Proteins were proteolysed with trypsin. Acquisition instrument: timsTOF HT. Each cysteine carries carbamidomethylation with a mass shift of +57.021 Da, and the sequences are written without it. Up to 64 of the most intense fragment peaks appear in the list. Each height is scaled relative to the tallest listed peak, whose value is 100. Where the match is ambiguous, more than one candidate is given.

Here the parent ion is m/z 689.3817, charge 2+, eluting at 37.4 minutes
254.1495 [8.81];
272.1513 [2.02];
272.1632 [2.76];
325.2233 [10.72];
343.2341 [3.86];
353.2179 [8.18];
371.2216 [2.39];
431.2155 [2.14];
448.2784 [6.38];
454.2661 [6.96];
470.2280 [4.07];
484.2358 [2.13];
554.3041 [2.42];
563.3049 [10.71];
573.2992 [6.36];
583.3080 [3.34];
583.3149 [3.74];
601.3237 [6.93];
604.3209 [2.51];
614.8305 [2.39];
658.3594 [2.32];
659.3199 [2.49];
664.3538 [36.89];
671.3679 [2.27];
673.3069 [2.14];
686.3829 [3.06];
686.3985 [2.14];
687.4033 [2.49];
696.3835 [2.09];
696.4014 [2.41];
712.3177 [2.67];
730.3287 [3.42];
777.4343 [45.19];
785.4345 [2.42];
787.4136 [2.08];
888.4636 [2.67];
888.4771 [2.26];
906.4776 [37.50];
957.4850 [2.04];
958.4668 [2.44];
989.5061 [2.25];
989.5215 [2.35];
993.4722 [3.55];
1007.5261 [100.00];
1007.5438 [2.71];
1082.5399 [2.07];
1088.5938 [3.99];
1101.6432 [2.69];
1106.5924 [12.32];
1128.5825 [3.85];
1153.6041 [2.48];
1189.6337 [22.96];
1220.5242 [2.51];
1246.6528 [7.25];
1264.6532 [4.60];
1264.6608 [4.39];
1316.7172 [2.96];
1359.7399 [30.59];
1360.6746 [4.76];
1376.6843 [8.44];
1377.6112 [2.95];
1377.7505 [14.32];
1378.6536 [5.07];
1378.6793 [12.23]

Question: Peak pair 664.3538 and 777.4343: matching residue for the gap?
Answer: Gap: 113.0805 | Match: leucine or isoleucine (L/I) | Residue mass: 113.0841

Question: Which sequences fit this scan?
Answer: LGTVTEITDSTIK, 99%

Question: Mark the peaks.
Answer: [(254.15, "b3-H2O"), (272.16, "b3"), (343.23, "y3-H2O"), (353.22, "b4-H2O"), (371.22, "b4"), (431.22, "int. TVTE"), (448.28, "y4"), (454.27, "b5-H2O"), (563.30, "y5"), (583.31, "b6-H2O"), (601.32, "b6"), (604.32, "y11++"), (664.35, "y6"), (696.40, "b7-H2O"), (777.43, "y7"), (888.46, "y8-H2O"), (906.48, "y8"), (989.52, "y9-H2O"), (1007.53, "y9"), (1088.59, "y10-H2O"), (1106.59, "y10"), (1189.63, "y11-H2O"), (1246.65, "y12-H2O"), (1264.66, "y12"), (1377.75, "prec")]

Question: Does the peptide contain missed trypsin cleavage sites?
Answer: Missed cleavages: none.

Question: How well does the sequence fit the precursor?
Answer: A theoretical m/z of 689.3772 puts the error at +6.5 ppm.